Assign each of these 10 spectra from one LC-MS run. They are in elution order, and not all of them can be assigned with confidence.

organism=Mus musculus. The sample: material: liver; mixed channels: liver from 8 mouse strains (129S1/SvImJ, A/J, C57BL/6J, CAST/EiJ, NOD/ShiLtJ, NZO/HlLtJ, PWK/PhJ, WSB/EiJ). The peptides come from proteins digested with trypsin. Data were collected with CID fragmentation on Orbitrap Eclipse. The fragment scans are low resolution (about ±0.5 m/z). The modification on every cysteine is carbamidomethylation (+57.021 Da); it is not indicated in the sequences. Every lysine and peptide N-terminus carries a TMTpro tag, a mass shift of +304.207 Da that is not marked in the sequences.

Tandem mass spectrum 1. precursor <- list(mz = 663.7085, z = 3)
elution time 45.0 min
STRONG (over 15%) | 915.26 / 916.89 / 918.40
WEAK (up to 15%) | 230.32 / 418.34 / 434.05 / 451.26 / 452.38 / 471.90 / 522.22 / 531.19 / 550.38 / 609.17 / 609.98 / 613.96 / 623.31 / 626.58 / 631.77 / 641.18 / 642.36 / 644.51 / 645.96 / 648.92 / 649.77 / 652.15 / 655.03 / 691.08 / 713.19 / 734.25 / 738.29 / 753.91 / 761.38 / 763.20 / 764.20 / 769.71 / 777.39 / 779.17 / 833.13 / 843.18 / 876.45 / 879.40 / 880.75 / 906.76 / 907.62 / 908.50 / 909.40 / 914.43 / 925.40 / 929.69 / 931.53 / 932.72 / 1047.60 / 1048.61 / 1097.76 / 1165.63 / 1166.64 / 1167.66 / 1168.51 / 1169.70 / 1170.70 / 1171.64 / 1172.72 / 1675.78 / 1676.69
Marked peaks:
y1	451.26
y3	609.17
b5(2+)	471.90
b8(2+)	626.58
b9(2+)	691.08
a5	914.43
y1+i	452.38
Sequences that fit: {"CTGYRPIVESAK": 0.90}
From protein: Aldehyde oxidase 3 (Aox3, G3X982)

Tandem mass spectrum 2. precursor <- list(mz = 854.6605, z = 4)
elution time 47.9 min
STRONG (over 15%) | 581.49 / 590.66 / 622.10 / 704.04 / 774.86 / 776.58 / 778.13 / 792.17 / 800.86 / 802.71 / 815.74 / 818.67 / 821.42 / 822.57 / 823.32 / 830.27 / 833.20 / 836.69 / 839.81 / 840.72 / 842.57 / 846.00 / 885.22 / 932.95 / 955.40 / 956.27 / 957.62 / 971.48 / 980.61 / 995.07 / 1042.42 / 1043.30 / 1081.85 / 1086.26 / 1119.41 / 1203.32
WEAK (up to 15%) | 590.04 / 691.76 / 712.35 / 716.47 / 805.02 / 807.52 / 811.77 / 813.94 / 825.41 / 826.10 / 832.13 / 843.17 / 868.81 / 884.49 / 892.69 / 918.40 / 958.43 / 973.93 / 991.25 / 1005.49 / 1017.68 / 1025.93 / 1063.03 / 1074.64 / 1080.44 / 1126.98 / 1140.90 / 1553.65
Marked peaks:
y9	955.40
y10	1042.42
y15(2+)	776.58
y19(2+)	1005.49
y27(3+)	995.07
b9(2+)	704.04
b15(2+)	1025.93
b17(2+)	1119.41
b18(3+)	792.17
b19(3+)	821.42
y10+i	1043.30
Sequences that fit: {"EPERPVQHEESIEGEADHSGYAGEVGFR": 0.90}
From protein: Ubiquitin recognition factor in ER-associated degradation protein 1 (Ufd1, P70362)

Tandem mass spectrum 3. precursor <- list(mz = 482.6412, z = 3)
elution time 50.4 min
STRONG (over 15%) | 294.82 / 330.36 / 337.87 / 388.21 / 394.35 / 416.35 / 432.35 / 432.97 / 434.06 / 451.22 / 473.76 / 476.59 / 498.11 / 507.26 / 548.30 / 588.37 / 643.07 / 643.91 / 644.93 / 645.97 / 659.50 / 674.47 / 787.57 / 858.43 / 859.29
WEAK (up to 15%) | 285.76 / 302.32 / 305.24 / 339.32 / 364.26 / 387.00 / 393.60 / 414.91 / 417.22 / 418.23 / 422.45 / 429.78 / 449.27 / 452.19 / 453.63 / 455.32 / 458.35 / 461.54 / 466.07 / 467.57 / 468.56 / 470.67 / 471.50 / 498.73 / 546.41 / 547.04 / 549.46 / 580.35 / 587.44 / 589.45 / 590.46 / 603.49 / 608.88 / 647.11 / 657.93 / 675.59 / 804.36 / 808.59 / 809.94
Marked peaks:
y1	451.22
y2	588.37
y2(2+)	294.82
y3	659.50
y3(2+)	330.36
y4(2+)	387.00
y6(2+)	507.26
b2	546.41
b3	674.47
b4	787.57
b4(2+)	394.35
b5	858.43
b5(2+)	429.78
y1+i	452.19
y2+i	589.45
b3+i	675.59
b5+i	859.29
Sequences that fit: {"QLQLAHK": 0.40, "QLQLHAK": 0.30, "something unlisted": 0.30}
The order of two neighbouring residues is in doubt.

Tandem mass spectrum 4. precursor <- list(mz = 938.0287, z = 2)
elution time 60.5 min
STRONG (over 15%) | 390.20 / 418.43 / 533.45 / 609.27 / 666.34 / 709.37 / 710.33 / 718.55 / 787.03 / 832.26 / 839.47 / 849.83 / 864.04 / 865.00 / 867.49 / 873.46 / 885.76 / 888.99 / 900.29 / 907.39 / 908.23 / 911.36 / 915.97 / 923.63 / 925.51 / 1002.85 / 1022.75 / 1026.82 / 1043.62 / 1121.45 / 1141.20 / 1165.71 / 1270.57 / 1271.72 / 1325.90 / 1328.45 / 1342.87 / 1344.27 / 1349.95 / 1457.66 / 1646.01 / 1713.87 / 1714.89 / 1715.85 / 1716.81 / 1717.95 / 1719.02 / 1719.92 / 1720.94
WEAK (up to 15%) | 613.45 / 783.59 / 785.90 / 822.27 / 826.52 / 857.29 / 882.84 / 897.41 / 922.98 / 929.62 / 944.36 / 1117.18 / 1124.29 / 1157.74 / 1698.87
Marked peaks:
y3	609.27
y4	710.33
y5	873.46
y7	1043.62
y8	1157.74
y9	1271.72
y10	1342.87
y11	1457.66
b1	418.43
b2	533.45
b4	718.55
b7	1002.85
b8	1165.71
y10-17	1325.90
Sequences that fit: {"IDANNVAYTTGK": 0.99}
From protein: Gamma-butyrobetaine dioxygenase (Bbox1, Q924Y0)

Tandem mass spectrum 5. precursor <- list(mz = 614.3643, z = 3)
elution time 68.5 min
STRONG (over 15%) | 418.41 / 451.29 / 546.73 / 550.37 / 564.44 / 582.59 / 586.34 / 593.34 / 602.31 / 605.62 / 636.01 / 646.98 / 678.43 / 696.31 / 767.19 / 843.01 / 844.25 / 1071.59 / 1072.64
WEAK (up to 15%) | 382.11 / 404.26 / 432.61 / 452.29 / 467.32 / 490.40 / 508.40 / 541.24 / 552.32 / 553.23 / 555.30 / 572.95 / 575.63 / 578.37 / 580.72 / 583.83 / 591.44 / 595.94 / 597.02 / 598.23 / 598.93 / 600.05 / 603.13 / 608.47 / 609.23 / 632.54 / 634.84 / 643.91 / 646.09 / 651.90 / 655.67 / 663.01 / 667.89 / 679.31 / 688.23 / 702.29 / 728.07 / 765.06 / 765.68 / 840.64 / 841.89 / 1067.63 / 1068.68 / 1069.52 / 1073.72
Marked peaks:
y1	451.29
y2	550.37
y3	678.43
y9(2+)	643.91
b2	555.30
b5(2+)	432.61
b6(2+)	490.40
b8(2+)	582.59
b10(2+)	696.31
y7(2+) or b7(2+)	546.73
p-18(3+)	608.47
y1+i	452.29
y3+i	679.31
Sequences that fit: {"HLPPDDLAQVK": 0.98}
From protein: Beta-ureidopropionase (Upb1, Q8VC97)

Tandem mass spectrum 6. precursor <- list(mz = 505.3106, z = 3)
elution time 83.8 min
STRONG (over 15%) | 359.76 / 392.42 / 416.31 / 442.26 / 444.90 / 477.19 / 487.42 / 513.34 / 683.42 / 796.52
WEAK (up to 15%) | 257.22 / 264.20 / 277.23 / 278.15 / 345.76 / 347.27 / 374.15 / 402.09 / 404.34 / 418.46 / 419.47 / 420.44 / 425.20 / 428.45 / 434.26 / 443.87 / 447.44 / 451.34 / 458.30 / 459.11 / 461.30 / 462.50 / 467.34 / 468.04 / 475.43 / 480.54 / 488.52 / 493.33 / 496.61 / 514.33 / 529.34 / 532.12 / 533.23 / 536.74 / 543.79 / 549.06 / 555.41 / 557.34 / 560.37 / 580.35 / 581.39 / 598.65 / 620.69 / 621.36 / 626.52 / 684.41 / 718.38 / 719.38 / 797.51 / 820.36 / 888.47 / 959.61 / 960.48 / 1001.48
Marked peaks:
y4	416.31
y5	513.34
y6	626.52
y7	683.42
y8	796.52
y9	959.61
y9(2+)	480.54
b1	442.26
b2	555.41
b3	718.38
b3(2+)	359.76
b5	888.47
b5(2+)	444.90
y5(2+) or y2-17	257.22
y5+i	514.33
y7+i	684.41
b3+i	719.38
y8+i	797.51
y9+i	960.48
Sequences that fit: {"HIYLGLPAAVR": 0.99}
From protein: Solute carrier organic anion transporter family member 1A1 (Slco1a1, Q9QXZ6)

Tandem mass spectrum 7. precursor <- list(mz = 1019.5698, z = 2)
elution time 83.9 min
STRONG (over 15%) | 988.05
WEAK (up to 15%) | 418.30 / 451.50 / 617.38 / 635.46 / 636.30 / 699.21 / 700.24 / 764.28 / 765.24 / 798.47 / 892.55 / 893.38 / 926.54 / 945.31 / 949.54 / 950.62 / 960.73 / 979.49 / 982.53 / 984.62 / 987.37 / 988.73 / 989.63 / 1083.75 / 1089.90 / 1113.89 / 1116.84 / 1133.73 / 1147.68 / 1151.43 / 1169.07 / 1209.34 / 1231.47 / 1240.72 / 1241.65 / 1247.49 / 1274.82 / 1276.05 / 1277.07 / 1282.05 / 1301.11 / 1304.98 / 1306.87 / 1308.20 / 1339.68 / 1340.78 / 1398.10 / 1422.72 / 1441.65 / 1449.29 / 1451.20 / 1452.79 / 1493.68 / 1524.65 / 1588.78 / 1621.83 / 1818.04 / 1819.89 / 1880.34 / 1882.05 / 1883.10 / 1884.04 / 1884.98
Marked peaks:
y1	451.50
y4	798.47
y5	926.54
b1	418.30
b3	617.38
b5	892.55
b6	949.54
b8	1240.72
b10-18	1422.72
b5+i	893.38
Sequences that fit: {"LQAFQGYQVTM(+15.99)K": 0.90}
From protein: Ornithine transcarbamylase, mitochondrial (Otc, P11725)

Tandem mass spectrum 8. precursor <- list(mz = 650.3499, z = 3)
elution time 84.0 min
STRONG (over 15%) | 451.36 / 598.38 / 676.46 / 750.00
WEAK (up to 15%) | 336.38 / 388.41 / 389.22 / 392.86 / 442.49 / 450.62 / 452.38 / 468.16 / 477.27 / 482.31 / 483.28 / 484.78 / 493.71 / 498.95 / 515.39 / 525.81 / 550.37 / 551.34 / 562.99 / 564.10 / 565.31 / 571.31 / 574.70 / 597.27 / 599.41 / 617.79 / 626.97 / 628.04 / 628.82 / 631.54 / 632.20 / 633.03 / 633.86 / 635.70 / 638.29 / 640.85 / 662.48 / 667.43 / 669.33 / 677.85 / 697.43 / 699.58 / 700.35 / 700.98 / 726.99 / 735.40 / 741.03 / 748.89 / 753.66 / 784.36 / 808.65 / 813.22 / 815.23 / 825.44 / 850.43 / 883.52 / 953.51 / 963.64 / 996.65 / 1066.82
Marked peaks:
y1	451.36
y2	598.38
y3	669.33
y4	784.36
y7(2+)	550.37
b4	735.40
b5	850.43
b6	963.64
b6(2+)	482.31
b7(2+)	525.81
b9(2+)	640.85
b10(2+)	676.46
b11(2+)	750.00
y1+i	452.38
y2+i	599.41
Sequences that fit: {"LTSEDLSDDAFK": 0.99}
From protein: Dimethylglycine dehydrogenase, mitochondrial (Dmgdh, Q9DBT9)

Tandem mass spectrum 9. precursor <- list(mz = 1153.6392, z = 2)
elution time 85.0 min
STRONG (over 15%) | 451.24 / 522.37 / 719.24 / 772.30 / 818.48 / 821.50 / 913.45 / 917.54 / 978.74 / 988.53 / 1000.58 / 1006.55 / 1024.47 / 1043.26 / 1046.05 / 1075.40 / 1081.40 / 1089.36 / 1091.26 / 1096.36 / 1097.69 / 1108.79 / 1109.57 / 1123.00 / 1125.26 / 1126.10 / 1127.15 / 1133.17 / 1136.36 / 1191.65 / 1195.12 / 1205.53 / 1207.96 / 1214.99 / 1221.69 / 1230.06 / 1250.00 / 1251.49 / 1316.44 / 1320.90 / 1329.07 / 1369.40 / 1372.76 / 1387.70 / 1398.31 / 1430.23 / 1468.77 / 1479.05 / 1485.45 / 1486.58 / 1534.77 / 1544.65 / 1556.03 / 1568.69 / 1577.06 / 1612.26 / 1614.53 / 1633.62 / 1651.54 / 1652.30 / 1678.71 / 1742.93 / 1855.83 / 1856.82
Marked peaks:
y1	451.24
y4	772.30
y6	1000.58
y10	1372.76
b7	1136.36
b11	1534.77
b13	1742.93
b14	1855.83
b14+i	1856.82
Sequences that fit: {"ICDQISDAVLDAHLK": 0.98}
From protein: S-adenosylmethionine synthase isoform type-1 (Mat1a, Q91X83)

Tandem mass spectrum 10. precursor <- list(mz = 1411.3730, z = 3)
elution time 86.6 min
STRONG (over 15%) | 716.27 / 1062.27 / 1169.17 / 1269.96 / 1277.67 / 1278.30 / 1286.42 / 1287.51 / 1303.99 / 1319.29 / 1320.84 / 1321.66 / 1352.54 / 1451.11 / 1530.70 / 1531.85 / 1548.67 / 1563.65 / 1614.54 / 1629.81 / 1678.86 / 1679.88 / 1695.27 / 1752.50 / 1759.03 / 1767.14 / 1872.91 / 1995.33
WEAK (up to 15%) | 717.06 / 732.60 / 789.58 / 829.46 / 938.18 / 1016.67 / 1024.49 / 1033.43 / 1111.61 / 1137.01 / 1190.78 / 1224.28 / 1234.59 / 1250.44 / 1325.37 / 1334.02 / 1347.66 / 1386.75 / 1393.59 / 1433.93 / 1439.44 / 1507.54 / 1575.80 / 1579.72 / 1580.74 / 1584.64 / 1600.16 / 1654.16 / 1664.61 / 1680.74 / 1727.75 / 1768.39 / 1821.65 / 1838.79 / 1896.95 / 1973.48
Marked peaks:
y6	716.27
y7	829.46
y9	1033.43
y12	1320.84
y13	1433.93
y14	1530.70
y19(2+)	1062.27
y20(2+)	1111.61
y22(2+)	1234.59
y23(2+)	1277.67
b11	1579.72
b12	1678.86
b14	1896.95
b20(2+)	1287.51
b26(2+)	1600.16
b29(2+)	1759.03
b31(2+)	1872.91
y12+i	1321.66
y14+i	1531.85
b11+i	1580.74
Sequences that fit: {"ESPLSLYNEELVSMNVQGDYEPIDATGFININSLR": 0.90}
From protein: Argininosuccinate synthase (Ass1, P16460)